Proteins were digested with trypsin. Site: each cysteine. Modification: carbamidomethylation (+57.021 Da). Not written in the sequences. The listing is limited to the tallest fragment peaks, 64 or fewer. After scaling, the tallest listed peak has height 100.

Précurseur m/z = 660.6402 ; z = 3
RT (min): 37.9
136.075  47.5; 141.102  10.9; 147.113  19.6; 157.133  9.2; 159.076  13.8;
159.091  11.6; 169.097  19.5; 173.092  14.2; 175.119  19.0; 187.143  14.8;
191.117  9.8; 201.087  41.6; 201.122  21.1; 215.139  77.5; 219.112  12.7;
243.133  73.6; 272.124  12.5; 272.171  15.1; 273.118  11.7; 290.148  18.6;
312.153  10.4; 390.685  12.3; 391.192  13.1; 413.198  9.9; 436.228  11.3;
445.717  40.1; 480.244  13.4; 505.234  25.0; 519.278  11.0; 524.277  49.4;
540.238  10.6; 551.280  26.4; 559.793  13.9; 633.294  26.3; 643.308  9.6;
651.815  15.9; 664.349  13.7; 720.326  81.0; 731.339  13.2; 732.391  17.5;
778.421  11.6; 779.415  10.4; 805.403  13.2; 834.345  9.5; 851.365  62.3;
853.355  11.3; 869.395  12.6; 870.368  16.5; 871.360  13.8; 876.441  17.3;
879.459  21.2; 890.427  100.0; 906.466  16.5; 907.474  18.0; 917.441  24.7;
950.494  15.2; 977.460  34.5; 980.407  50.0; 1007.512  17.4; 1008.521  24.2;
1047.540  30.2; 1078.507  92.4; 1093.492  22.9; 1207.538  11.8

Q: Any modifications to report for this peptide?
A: Yes. To be listed: deamidation on Q19.

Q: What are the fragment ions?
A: 175.119 is y1; 391.192 is y3; 505.234 is y4; 633.294 is y5; 720.326 is y6; 851.365 is y7; 980.407 is y8; 1093.492 is y9; 159.076 is b2; 273.118 is b3; 834.345 is y7-NH3; 540.238 is b7-NH3

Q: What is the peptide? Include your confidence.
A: ASNAGGVATSALEMSQNSQ[+0.9840]R
Assignment confidence: 90%
Other candidates: ASNAGGVATSALEMSQN[+0.9840]SQR (5%)

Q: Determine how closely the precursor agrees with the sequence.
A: By calculation the m/z is 660.6411, which means an error of -1.3 ppm.